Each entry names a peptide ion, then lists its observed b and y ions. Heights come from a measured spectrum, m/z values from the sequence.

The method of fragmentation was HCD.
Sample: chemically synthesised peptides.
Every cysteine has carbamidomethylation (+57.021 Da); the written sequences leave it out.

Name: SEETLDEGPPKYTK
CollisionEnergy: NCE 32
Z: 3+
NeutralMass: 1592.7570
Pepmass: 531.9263
mass_to_charge: [147.113, 217.082, 248.160, 346.124, 367.216, 395.727, 411.224, 447.172, 460.248, 517.761, 539.319, 574.303, 624.827, 636.372, 689.348, 733.424, 753.870, 790.446, 919.488, 1034.515, 1147.599]
height: [24, 100, 16, 10, 7, 17, 15, 3, 16, 39, 4, 30, 29, 15, 23, 34, 3, 47, 20, 34, 6]
annotation: ["y1", "b2", "y2", "b3", "y6++", "y7++", "y3", "b4", "y8++", "y9++", "y4", "y10++", "y11++", "y5", "y12++", "y6", "y13++", "y7", "y8", "y9", "y10"]

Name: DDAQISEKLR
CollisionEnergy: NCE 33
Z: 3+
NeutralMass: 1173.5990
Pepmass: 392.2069
mass_to_charge: [175.119, 208.653, 231.061, 273.174, 288.203, 302.098, 316.690, 373.232, 416.298, 437.261, 472.780, 530.293, 545.341, 632.373, 745.457, 873.515]
height: [41, 2, 28, 2, 19, 2, 27, 19, 30, 4, 8, 3, 20, 100, 50, 3]
annotation: ["y1", "y3++", "b2", "y4++", "y2", "b3", "y5++", "y6++", "y3", "y7++", "y8++", "y9++", "y4", "y5", "y6", "y7"]

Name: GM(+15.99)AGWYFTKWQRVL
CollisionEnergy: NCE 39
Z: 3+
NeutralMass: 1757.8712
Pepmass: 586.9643
mass_to_charge: [132.102, 205.064, 231.170, 276.101, 333.123, 351.208, 387.271, 415.256, 465.780, 515.330, 539.314, 620.846, 701.409, 713.885, 742.396, 777.914, 829.504, 930.552, 1077.620, 1240.684]
height: [9, 51, 3, 8, 3, 2, 17, 9, 6, 40, 8, 10, 100, 2, 4, 3, 42, 54, 44, 20]
annotation: ["y1", "b2", "y2", "b3", "b4", "y5++", "y3", "y6++", "y7++", "y4", "y8++", "y9++", "y5", "y10++", "y11++", "y12++", "y6", "y7", "y8", "y9"]

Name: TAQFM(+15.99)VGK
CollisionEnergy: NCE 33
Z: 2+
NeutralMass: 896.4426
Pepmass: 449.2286
mass_to_charge: [147.113, 173.092, 204.134, 301.151, 303.203, 450.238, 597.307, 725.365, 796.402]
height: [84, 79, 87, 14, 68, 41, 100, 56, 22]
annotation: ["y1", "b2", "y2", "b3", "y3", "y4", "y5", "y6", "y7"]

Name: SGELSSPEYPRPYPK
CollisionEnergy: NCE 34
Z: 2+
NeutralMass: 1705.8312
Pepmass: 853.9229
mass_to_charge: [145.061, 147.113, 244.166, 274.103, 387.187, 474.219, 504.282, 561.251, 573.801, 617.317, 660.383, 660.833, 717.375, 757.436, 920.499, 1049.542, 1146.594, 1203.564, 1233.626, 1320.658, 1433.742, 1463.680]
height: [24, 3, 23, 73, 9, 4, 10, 1, 15, 4, 3, 1, 2, 38, 31, 11, 100, 2, 41, 50, 7, 1]
annotation: ["b2", "y1", "y2", "b3", "b4", "b5", "y4", "b6", "y9++", "y10++", "y5", "y11++", "y12++", "y6", "y7", "y8", "y9", "b11", "y10", "y11", "y12", "b13"]

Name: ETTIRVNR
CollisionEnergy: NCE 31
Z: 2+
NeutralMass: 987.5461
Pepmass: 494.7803
mass_to_charge: [175.119, 231.098, 272.669, 289.162, 329.211, 332.145, 379.735, 388.230, 430.259, 445.229, 544.331, 601.330, 700.399, 758.463, 814.442]
height: [53, 11, 3, 15, 7, 6, 8, 27, 100, 2, 2, 7, 2, 2, 35]
annotation: ["y1", "b2", "y4++", "y2", "y5++", "b3", "y6++", "y3", "y7++", "b4", "y4", "b5", "b6", "y6", "b7"]

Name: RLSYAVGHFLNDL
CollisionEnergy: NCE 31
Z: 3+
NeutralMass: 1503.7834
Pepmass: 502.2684
mass_to_charge: [132.102, 247.129, 357.224, 374.211, 442.741, 516.275, 520.288, 572.817, 591.325, 629.838, 687.352, 690.393, 747.415, 884.474]
height: [62, 23, 16, 6, 100, 76, 47, 21, 56, 40, 86, 18, 46, 28]
annotation: ["y1", "y2", "b3", "b7++", "b8++", "b9++", "b4", "b10++", "b5", "b11++", "b12++", "b6", "b7", "b8"]

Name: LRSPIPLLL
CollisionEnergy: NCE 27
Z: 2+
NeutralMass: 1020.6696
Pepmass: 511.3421
mass_to_charge: [132.102, 245.186, 270.192, 284.184, 332.711, 389.253, 445.795, 455.323, 567.361, 664.414, 777.498, 890.582]
height: [10, 34, 2, 1, 47, 34, 21, 19, 59, 2, 100, 18]
annotation: ["y1", "y2", "b2", "b5++", "b6++", "b7++", "b8++", "y4", "b5", "b6", "b7", "b8"]

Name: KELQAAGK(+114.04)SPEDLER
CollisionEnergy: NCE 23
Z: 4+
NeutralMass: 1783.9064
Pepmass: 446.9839
mass_to_charge: [175.119, 186.118, 209.126, 250.147, 258.145, 266.640, 285.666, 304.162, 321.184, 371.229, 379.688, 405.870, 417.246, 423.204, 429.549, 470.764, 499.287, 514.280, 532.273, 544.273, 570.325, 572.783, 608.302, 627.328, 641.362, 643.820, 661.315, 684.841, 698.383, 758.368, 845.400]
height: [7, 1, 4, 29, 2, 4, 22, 18, 9, 10, 12, 14, 21, 6, 2, 2, 44, 10, 64, 15, 84, 100, 62, 4, 9, 32, 10, 11, 4, 50, 50]
annotation: ["y1", "b3++", "y3++", "b4++", "b2", "y4++", "b5++", "y2", "b6++", "b3", "y6++", "y10+++", "y3", "y7++", "y11+++", "b8++", "b4", "b9++", "y4", "y8++", "b5", "y9++", "y10++", "b11++", "b6", "y11++", "y5", "b12++", "b7", "y6", "y7"]

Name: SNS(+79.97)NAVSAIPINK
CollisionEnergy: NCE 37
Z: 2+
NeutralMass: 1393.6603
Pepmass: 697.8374
mass_to_charge: [147.113, 202.082, 261.156, 374.240, 471.293, 554.161, 584.377, 655.414, 742.446, 841.514, 912.551]
height: [9, 7, 43, 6, 100, 4, 6, 3, 17, 8, 2]
annotation: ["y1", "b2", "y2", "y3", "y4", "b5", "y5", "y6", "y7", "y8", "y9"]

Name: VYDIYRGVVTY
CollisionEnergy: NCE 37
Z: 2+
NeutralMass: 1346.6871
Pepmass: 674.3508
mass_to_charge: [182.081, 263.139, 283.129, 378.166, 543.285, 810.414, 857.452, 867.436, 966.504, 970.536, 1065.573, 1085.563, 1248.626]
height: [100, 26, 94, 56, 18, 14, 45, 38, 65, 49, 43, 98, 30]
annotation: ["y1", "b2", "y2", "b3", "y9++", "b6", "y7", "b7", "b8", "y8", "b9", "y9", "y10"]

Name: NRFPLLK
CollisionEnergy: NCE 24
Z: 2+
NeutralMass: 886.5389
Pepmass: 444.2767
mass_to_charge: [147.113, 258.140, 260.197, 271.151, 314.682, 371.224, 373.281, 418.220, 470.334, 515.273, 617.402, 628.357, 741.441]
height: [74, 21, 34, 6, 6, 5, 2, 17, 6, 2, 6, 100, 96]
annotation: ["y1", "b4++", "y2", "b2", "b5++", "b6++", "y3", "b3", "y4", "b4", "y5", "b5", "b6"]

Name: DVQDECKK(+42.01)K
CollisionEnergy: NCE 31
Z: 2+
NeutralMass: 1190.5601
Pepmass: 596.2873
mass_to_charge: [147.113, 215.103, 317.218, 343.161, 489.240, 538.774, 605.344, 734.387, 849.413, 977.472, 1045.462]
height: [32, 47, 35, 13, 78, 44, 33, 41, 100, 66, 25]
annotation: ["y1", "b2", "y2", "b3", "y7++", "y8++", "y4", "y5", "y6", "y7", "b8"]